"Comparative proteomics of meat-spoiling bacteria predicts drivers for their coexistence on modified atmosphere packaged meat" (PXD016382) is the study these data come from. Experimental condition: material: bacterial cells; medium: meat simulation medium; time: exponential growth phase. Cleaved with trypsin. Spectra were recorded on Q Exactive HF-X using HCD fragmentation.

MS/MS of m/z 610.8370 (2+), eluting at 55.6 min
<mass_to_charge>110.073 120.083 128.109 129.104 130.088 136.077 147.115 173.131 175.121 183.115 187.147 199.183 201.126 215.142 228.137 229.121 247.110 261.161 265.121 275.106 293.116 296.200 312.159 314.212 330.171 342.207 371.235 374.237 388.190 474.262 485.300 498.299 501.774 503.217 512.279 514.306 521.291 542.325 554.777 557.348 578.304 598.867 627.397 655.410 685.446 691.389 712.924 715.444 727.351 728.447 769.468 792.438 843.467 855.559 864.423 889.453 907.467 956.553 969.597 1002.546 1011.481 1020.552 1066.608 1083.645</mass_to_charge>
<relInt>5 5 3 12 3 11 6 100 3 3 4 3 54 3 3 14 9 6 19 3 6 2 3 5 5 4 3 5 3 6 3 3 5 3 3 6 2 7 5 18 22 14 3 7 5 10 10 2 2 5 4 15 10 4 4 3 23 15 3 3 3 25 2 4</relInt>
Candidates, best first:
1) SILDTLGM(ox)LNK - 99%
PTMs: oxidation on M8
Theoretical neutral mass: 1219.6482 Da
Error: +9.2 ppm
Peaks accounted for: y1-H2O = 129.104, y1-NH3 = 130.088, y1 = 147.115, a2 = 173.131, b2-H2O = 183.115, int TL-CO = 187.147, b2 = 201.126, int TL = 215.142, int LN = 228.137, int LD = 229.121, y2 = 261.161, b3-H2O = 296.200, int LDT-H2O = 312.159, b3 = 314.212, int LDT = 330.171, int ILD = 342.207, y9-H2O^2+ = 501.774, b5-H2O = 512.279, y5-CH4SO = 514.306, y5 = 578.304, y6 = 691.389, y7 = 792.438, y8-CH4SO = 843.467, y8-H2O = 889.453, y8 = 907.467, y9-CH4SO = 956.553, y9-H2O = 1002.546, y9 = 1020.552